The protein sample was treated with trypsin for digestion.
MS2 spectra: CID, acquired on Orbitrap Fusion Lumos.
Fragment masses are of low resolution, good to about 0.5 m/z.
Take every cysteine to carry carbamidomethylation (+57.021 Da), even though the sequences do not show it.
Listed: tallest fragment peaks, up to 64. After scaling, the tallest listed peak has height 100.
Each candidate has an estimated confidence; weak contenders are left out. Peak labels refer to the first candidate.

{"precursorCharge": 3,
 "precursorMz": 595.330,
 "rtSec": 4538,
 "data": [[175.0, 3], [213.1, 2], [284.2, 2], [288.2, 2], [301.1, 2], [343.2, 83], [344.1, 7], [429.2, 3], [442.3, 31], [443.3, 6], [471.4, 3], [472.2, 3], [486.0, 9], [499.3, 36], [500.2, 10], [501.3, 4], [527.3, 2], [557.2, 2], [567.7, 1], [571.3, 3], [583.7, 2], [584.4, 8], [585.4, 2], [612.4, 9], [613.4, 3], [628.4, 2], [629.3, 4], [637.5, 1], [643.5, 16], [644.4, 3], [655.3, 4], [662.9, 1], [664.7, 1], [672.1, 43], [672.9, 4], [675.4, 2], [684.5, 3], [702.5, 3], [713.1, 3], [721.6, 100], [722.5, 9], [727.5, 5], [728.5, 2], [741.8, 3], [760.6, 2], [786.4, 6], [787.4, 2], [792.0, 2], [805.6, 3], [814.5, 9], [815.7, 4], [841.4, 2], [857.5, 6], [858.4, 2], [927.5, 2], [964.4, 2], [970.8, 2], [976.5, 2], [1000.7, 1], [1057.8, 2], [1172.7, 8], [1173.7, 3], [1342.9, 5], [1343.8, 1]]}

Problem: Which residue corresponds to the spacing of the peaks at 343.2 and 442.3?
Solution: Observed 99.1, residue mass 99.1, matched to valine (V).

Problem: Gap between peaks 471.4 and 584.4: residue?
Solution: The match is leucine or isoleucine (L/I): gap 113.0, residue mass 113.1.

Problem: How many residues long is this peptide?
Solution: Length: 18 residues.

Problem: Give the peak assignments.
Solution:
mz,ion
721.6,b15^2
343.2,y3
672.1,b14^2
499.3,y5
442.3,y4
643.5,b13^2
500.2,y5+i
486.0,b10^2
612.4,y6
814.5,y8
584.4,b6
1172.7,b12
786.4,b8
857.5,b9
727.5,y7
1173.7,b12+i
471.4,b5
429.2,b9^2
175.0,y1
805.6,b17^2
613.4,y6+i
927.5,y9
728.5,y7+i
787.4,b8+i
858.4,b9+i
585.4,b6+i

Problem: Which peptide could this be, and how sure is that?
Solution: QSAALLAMALSDIGVPAR
Certainty: very strong